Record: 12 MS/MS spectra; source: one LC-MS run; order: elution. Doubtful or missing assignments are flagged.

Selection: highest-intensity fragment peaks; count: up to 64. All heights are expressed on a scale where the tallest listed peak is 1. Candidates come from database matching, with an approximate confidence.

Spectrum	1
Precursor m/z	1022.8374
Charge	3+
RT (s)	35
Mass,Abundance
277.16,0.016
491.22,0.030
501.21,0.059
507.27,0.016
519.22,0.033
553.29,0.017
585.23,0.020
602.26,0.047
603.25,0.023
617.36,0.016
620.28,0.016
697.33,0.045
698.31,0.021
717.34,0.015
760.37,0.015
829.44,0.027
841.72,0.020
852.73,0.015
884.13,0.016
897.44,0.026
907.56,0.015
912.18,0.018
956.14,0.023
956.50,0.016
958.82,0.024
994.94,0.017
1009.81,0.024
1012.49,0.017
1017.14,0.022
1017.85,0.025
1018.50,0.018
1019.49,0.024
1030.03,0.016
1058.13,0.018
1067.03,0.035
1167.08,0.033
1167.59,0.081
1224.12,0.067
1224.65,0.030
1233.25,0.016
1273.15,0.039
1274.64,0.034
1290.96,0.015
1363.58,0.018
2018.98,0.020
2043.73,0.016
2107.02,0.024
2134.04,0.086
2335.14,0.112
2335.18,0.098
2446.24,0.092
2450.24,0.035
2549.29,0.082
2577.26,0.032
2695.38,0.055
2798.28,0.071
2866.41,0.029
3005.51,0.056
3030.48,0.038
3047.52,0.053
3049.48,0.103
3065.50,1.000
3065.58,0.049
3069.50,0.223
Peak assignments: none
Peptide call: no reliable match

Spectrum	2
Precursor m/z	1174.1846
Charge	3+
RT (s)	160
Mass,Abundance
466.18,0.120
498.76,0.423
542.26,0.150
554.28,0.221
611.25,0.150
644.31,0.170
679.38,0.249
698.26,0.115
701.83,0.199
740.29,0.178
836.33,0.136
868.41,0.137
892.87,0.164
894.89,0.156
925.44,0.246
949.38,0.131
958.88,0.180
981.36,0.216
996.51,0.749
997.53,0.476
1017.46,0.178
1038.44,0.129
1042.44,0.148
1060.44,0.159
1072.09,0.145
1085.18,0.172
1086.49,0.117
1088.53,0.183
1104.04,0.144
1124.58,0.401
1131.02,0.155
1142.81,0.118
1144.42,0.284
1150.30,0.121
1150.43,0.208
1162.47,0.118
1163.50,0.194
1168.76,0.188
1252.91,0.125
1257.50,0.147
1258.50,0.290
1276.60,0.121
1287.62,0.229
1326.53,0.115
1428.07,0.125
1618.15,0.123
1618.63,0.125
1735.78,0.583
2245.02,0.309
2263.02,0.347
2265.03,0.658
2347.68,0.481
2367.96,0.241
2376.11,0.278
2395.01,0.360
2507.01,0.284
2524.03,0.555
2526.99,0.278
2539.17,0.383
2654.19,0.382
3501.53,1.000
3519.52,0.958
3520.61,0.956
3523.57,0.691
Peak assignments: none
Peptide call: unassigned
Part of the spectrum fits: ESFSNDWDYIDNGQIEGFDYQPGYEYVLR (3+), giving y5 679.38, b8 981.36, y8 996.51, b9 1144.42, b10 1257.50, y20 2376.11, b21 2524.03, y21 2539.17, y22 2654.19

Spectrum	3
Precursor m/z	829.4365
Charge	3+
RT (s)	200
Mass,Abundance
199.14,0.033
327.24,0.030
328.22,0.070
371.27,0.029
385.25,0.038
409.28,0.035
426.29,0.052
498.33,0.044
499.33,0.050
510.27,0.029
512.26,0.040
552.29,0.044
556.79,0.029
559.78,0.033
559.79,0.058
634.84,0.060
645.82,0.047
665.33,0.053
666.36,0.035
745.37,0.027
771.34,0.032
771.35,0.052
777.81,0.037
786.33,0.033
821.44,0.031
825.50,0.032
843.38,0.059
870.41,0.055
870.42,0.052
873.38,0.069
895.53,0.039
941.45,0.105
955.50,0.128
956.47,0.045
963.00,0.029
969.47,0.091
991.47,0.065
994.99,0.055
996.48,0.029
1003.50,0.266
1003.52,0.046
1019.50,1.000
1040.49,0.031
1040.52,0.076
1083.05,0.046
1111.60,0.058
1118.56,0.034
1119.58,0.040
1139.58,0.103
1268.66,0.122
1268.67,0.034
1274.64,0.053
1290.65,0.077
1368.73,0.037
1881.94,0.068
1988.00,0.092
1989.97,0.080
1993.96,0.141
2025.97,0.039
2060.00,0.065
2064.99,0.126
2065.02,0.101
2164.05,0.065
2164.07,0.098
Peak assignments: none
Peptide call: no reliable match
Part of the spectrum fits: TLIVAPQTAGC(cam)VGVVPM(ox)QC(cam)LQVK (3+), giving b3 328.22, b9 895.53, y8 1019.50, y9 1118.56, b13 1268.67

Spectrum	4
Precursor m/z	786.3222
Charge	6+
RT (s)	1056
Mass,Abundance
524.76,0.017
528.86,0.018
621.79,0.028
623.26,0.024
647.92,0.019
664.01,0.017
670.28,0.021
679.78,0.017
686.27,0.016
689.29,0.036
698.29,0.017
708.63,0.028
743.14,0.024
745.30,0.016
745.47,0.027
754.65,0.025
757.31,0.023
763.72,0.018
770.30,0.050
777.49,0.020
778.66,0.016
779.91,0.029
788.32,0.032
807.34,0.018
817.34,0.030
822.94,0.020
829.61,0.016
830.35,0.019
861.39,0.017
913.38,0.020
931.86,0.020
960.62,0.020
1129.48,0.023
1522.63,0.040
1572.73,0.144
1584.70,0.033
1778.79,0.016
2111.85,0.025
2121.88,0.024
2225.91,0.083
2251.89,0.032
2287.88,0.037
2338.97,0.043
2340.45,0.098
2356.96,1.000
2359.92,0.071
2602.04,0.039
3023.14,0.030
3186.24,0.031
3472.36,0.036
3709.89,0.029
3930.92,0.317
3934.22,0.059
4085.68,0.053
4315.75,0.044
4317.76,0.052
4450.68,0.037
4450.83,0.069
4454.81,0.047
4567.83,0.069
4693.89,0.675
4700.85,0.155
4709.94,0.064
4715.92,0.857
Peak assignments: none
Peptide call: unidentified

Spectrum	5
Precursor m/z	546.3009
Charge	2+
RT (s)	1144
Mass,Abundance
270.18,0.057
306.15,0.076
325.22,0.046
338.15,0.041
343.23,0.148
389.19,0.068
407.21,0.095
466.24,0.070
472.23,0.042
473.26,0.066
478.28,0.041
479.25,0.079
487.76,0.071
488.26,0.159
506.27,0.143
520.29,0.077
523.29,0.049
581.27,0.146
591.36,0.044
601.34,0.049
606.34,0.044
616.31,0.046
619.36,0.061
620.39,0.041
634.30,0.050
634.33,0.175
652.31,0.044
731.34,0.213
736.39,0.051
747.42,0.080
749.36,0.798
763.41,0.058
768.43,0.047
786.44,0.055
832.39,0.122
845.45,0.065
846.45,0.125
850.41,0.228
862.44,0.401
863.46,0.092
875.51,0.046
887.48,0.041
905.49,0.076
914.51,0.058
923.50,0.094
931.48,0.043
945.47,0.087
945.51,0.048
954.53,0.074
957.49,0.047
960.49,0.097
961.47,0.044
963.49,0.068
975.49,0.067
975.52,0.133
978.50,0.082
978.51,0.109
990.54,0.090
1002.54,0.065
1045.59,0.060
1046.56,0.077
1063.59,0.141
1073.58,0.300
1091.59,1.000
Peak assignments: none
Peptide call: no peptide assigned

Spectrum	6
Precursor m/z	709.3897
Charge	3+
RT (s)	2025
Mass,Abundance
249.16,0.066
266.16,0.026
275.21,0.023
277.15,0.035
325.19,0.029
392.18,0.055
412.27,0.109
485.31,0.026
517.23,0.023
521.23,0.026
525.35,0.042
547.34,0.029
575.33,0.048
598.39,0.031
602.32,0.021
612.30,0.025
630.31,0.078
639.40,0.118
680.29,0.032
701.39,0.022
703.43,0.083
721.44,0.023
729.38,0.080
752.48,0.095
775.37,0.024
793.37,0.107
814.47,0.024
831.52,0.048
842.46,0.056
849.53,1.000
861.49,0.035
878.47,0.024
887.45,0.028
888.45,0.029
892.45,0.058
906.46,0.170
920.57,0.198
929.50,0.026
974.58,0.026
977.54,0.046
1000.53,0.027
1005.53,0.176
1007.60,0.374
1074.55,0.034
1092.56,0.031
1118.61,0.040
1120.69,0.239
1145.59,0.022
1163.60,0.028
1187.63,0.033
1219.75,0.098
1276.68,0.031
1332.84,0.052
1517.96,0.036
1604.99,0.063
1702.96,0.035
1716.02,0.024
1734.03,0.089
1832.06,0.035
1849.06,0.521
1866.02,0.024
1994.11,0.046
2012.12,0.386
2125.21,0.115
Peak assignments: none
Peptide call: unassigned
Part of the spectrum fits: IYDESGKLVLSAPLNIHKK (3+), giving y2 275.21, b2 277.15, b3 392.18, y3 412.27, b4 521.23, y4 525.35, y5 639.40, y6 752.48, b7 793.37, y7 849.53, b8 906.46, y8 920.57, b9 1005.53, y9 1007.60, b10 1118.61, y10 1120.69, y11 1219.75, b12 1276.68, y12 1332.84, y14 1517.96, y15 1604.99, y16 1734.03, y17 1849.06, y18 2012.12

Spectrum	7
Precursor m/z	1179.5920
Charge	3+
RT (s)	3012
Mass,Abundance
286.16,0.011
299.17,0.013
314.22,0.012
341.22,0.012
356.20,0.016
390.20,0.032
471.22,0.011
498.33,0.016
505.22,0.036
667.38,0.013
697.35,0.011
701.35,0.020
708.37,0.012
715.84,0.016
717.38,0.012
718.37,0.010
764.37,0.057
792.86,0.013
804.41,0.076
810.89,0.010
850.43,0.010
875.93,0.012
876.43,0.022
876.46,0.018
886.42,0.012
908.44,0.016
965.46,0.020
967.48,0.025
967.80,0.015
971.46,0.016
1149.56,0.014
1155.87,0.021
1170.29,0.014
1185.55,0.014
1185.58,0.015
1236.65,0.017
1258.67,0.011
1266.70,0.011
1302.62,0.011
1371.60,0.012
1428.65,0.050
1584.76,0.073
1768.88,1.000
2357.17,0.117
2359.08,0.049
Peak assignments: none
Peptide call: unknown

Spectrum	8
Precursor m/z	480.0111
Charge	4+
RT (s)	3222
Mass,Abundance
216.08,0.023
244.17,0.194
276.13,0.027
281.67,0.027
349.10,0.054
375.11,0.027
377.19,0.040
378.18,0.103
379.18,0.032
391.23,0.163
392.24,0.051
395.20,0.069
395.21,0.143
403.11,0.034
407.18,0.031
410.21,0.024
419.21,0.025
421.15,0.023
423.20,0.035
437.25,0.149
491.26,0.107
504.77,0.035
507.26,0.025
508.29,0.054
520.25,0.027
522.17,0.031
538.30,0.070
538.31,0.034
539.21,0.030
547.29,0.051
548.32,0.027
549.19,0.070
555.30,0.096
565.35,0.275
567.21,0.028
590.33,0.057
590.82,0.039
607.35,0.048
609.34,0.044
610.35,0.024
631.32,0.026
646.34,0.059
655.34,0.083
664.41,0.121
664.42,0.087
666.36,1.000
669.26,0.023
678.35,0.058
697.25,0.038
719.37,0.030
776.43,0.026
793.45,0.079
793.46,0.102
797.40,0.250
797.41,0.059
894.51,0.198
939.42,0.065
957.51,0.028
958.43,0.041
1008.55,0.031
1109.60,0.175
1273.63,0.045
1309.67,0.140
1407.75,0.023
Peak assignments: none
Peptide call: not identified
Part of the spectrum fits: KEHLVEATNTEVKVYR (4+), giving y3 437.25, b4 508.29, y4 565.35, y5 664.41, y6 793.46, y7 894.51, y8 1008.55, y9 1109.60, y11 1309.67

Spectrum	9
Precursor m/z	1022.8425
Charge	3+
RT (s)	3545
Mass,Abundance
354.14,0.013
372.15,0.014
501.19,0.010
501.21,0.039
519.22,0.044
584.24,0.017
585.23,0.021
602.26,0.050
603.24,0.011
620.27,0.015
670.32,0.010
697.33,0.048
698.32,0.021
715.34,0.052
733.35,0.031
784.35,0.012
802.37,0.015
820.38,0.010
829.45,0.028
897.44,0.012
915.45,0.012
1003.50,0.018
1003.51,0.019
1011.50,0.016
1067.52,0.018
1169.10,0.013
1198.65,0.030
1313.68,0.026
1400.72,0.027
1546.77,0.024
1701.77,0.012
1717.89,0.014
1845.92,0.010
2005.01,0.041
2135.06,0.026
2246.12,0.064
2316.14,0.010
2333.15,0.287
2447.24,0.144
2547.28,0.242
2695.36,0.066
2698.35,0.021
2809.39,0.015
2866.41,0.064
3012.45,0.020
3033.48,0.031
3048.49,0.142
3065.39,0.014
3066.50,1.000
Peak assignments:
2333.15	y21
2547.28	y23
2246.12	y20
715.34	b7-H2O
602.26	b6-H2O
519.22	b5
501.21	b5-H2O
733.35	b7
1198.65	y10
829.45	y6
1546.77	y13
620.27	b6
802.37	b8-H2O
372.15	b4
354.14	b4-H2O
915.45	b9-H2O
603.24	b6-NH3
1845.92	y16
2316.14	y21-NH3
820.38	b8
Peptide call: EAGNFTISLEGTEGLFSNGQAIYLYDKK at M+1 (90%)
Chemical formula: C138H209N33O46
Calculated mass: 3064.5029 Da
Explained intensity: 35%
Bond coverage: 9 of 27
Order taken from the database: E1-N4, L9-T12, E13-L15, F16-N18, G19-I22, Y23-K28

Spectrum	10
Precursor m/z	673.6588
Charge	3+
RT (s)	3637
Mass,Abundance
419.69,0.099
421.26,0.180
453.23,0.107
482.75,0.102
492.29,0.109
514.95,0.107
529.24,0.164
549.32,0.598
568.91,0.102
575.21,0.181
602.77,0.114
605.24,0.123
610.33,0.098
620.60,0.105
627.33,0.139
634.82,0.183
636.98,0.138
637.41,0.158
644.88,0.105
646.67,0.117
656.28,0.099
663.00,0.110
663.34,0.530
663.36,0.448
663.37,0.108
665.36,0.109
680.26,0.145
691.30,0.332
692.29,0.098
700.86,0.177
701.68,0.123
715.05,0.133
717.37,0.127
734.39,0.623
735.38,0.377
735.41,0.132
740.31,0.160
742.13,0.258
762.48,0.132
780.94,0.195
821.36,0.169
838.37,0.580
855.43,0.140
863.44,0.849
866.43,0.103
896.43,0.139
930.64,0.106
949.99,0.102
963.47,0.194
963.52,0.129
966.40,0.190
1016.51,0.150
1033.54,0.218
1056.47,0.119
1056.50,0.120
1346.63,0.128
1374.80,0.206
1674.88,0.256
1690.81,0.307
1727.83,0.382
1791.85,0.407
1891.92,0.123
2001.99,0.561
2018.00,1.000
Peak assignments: none
Peptide call: no reliable match
Part of the spectrum fits: NDAYQVFFAVEANGAFVR (3+), giving y3 421.26, y5 549.32, y6 663.36, b6 691.30, y7 734.39, b7 838.37, y8 863.44, y10 1033.54

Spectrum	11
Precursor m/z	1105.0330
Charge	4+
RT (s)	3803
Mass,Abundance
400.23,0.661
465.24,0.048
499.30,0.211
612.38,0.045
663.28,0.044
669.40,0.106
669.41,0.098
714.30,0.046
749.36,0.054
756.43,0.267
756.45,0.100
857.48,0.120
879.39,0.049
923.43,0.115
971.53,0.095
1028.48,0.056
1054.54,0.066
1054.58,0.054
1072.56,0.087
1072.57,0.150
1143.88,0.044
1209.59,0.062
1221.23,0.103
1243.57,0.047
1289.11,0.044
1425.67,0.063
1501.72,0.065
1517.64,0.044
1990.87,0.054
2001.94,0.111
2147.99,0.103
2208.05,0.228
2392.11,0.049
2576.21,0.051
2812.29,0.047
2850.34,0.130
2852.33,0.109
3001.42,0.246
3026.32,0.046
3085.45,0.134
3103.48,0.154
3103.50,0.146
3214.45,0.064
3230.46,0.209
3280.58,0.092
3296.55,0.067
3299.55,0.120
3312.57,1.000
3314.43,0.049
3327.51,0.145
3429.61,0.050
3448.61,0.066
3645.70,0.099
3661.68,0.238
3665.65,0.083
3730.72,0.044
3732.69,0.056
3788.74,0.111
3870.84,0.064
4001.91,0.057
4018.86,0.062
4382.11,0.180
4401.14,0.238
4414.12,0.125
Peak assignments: none
Peptide call: no reliable match

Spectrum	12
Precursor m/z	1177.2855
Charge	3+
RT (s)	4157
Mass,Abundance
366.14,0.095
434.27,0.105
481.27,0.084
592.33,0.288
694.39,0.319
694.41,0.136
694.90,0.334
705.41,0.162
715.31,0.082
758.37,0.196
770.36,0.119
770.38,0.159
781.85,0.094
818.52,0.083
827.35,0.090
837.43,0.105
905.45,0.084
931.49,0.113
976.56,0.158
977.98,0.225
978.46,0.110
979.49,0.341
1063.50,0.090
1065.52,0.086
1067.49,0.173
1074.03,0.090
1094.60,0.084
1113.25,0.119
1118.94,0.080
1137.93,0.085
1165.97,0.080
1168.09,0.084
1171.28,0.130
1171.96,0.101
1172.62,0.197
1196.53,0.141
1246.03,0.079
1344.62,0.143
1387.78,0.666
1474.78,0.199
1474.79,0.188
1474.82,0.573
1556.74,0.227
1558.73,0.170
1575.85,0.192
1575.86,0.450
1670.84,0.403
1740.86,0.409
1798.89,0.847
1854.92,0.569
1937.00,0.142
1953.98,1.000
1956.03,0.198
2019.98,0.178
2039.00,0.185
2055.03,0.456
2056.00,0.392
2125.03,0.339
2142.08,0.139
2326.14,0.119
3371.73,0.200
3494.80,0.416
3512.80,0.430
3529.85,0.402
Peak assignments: none
Peptide call: unknown
Part of the spectrum fits: GVPPC(cam)NNSQLQFTLLANVTSPTVNSAILSATSVK (3+), giving y6 592.33, y7 705.41, b10 1067.49, y14 1387.78, y15 1474.82, y16 1575.86, b16 1740.86, b17 1854.92, b18 1953.98, b19 2055.03, b20 2142.08

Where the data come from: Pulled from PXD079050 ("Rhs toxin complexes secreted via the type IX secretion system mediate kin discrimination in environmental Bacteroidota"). The specimen is from Chryseobacterium nematophagum. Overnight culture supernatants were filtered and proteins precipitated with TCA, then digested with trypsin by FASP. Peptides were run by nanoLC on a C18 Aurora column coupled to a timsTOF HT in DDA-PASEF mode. The sample: material: culture supernatant (secreted proteins); genotype: wild type; time: overnight culture; extract: TCA precipitation. For digestion, trypsin was used. The peptides were measured on timsTOF HT.